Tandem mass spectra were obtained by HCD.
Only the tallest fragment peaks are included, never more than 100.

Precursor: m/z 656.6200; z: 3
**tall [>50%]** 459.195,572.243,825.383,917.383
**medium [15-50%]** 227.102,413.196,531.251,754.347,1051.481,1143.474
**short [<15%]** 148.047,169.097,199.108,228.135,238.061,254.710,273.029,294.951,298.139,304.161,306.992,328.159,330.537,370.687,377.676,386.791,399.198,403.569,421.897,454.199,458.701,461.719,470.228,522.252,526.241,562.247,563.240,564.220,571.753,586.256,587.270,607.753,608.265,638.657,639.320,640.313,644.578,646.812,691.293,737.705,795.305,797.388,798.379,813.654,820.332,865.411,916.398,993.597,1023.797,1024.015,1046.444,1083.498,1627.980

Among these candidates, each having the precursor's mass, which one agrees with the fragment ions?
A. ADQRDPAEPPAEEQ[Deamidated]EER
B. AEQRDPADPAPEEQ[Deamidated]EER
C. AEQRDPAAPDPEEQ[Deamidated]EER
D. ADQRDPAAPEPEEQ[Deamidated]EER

D; ADQRDPAAPEPEEQ[Deamidated]EER.

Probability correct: 0.99
Annotated peaks: PA internal at 169.097, PE-CO internal at 199.108, PE internal at 227.102, APE internal at 298.139, y2 at 304.161, b7²⁺ at 377.676, b8²⁺ at 413.196, b4-NH3 at 454.199, y7²⁺ at 459.195, b9²⁺ at 461.719, b10²⁺ at 526.241, y4 at 562.247, y9-H2O²⁺ at 563.240, y9²⁺ at 572.243, b5 at 586.256, y10²⁺ at 607.753, y5 at 691.293, b7 at 754.347, a8 at 797.388, y6 at 820.332, b8 at 825.383, y7 at 917.383, b10 at 1051.481, y9 at 1143.474